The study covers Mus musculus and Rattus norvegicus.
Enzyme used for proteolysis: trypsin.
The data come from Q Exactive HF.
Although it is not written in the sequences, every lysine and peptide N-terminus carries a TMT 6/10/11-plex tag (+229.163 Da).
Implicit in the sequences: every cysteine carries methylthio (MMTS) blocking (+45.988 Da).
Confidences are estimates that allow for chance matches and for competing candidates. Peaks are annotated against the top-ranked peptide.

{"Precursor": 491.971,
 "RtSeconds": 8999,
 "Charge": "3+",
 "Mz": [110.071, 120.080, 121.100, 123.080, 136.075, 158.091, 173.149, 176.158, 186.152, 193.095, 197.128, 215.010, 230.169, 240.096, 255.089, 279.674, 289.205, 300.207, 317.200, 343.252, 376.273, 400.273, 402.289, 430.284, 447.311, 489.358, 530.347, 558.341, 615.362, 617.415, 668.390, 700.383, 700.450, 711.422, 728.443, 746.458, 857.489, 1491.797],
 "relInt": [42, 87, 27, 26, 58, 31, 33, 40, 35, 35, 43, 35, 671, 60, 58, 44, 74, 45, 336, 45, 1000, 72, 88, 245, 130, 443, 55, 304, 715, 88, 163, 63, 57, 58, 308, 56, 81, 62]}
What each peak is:
y1 376.273
y2 489.358
y3 617.415
y4 746.458
b1 317.200
b2 430.284
b3 558.341
b4 615.362
b5 728.443
b6 857.489
b5-NH3 711.422
a1 289.205
a2 402.289
a3 530.347
a5 700.450
intact tag 230.169
Call: SLQGLEQLK (99%)
Molecular formula: C60[13C]8H118N14[15N]2O19; Intensity explained: 79%; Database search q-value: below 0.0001